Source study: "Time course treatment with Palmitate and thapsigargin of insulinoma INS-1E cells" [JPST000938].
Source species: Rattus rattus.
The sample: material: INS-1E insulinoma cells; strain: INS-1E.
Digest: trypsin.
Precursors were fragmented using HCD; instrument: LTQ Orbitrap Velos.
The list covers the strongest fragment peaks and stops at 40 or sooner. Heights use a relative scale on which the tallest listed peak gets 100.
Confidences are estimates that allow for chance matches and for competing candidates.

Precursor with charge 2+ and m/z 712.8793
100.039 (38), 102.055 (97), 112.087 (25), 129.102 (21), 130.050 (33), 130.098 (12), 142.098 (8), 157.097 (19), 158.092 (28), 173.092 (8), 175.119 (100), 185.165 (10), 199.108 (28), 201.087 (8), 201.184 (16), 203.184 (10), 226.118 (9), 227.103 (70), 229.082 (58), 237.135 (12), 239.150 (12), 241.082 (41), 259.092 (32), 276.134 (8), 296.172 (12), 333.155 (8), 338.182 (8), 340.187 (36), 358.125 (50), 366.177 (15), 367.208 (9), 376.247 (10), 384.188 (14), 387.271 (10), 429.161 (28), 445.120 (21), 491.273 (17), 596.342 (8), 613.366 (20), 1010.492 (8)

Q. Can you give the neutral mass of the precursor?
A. The value is 1423.744 Da, the product of (m/z − 1.00728) and 2.

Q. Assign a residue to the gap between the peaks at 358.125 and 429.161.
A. The spacing comes out at 71.036. That corresponds to alanine (A), residue mass 71.037.

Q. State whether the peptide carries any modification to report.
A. Yes, this peptide has acetylation on the N-terminus.

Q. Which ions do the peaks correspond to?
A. 175.119 y1 +R, 387.271 y3 +LV, 613.366 y5 +PE, 100.039 b1 +(ac)-G, 229.082 b2 +E, 358.125 b3 +E, 429.161 b4 +A, 158.092 y1-17, 596.342 y5-17, 201.087 a2, 340.187 PEL internal, 102.055 imm(E), 112.087 imm(R-17)

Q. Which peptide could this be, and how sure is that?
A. (ac)-GEEAAGVRPELVR
Conf.: high
Could also be: none in contention

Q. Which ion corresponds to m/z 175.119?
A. The signal at m/z 175.119 corresponds to y1, namely the last residue (R), charge 1+.

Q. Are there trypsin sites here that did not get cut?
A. No site was missed.